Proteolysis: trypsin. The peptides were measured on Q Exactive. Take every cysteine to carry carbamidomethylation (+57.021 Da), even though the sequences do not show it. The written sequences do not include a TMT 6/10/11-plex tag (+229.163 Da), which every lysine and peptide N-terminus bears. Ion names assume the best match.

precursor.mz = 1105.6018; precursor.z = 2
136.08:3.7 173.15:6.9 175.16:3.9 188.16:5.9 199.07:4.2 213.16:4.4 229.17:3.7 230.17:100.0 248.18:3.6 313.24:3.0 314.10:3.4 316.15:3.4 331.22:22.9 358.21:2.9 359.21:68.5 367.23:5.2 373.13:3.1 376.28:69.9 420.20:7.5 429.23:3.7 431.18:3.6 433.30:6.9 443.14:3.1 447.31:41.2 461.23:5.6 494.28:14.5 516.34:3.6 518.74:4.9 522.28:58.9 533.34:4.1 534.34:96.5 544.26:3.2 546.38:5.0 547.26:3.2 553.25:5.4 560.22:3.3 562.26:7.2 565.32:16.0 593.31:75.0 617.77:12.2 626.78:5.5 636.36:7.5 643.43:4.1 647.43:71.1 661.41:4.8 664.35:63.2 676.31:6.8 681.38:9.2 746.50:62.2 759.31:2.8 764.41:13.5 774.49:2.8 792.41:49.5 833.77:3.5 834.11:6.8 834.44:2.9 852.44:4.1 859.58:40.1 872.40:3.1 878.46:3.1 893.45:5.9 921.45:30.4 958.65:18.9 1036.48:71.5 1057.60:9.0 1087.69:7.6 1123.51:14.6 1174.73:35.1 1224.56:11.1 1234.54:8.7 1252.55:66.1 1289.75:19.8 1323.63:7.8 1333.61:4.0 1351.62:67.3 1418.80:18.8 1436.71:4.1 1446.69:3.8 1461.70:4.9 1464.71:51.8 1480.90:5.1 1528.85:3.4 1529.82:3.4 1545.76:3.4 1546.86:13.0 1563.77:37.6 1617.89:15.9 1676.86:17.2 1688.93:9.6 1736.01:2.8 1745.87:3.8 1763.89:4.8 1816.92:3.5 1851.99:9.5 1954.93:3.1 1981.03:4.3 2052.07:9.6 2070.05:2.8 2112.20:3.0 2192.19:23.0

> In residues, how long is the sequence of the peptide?
Length: 16 residues.

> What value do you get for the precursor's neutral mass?
2209.189 Da, the result of (m/z minus 1.00728) times 2.

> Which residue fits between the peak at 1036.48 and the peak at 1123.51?
That is a gap of 87.03, so it matches serine (S) (residue mass 87.03).

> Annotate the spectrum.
{"whole tag": 230.17, "y3": 534.34, "b3": 593.31, "b7": 1036.48, "y4": 647.43, "y1": 376.28, "b1": 359.21, "b10": 1351.62, "b9": 1252.55, "b4": 664.35, "y5": 746.50, "b2": 522.28, "b11": 1464.71, "b5": 792.41, "y2": 447.31, "y6": 859.58, "b12": 1563.77, "y9": 1174.73, "b6": 921.45, "a1": 331.22, "y10": 1289.75, "y7": 958.65, "y11": 1418.80, "b13": 1676.86, "a3": 565.32, "y13": 1617.89, "b8": 1123.51, "a2": 494.28, "a5": 764.41, "y12": 1546.86, "a9": 1224.56, "y14": 1688.93, "y15": 1851.99, "b9-H2O": 1234.54, "a10": 1323.63, "y8": 1087.69, "a4": 636.36, "a6": 893.45, "b14": 1763.89, "int(VI)": 213.16, "a11": 1436.71, "b10-H2O": 1333.61, "b14-H2O": 1745.87, "b11-H2O": 1446.69, "immonium Y": 136.08, "int(SEVI)": 429.23, "y3-H2O": 516.34, "int(DSEV)": 431.18, "b15-H2O": 1816.92, "b12-H2O": 1545.76, "y12-H2O": 1528.85, "y12-NH3": 1529.82, "int(SEV)": 316.15, "int(QED)": 373.13}

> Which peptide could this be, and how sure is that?
EYAAQEDSEVIVISAK (confidence 99%)

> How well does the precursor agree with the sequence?
The deviation from the calculated m/z of 1105.6015 is +0.3 ppm.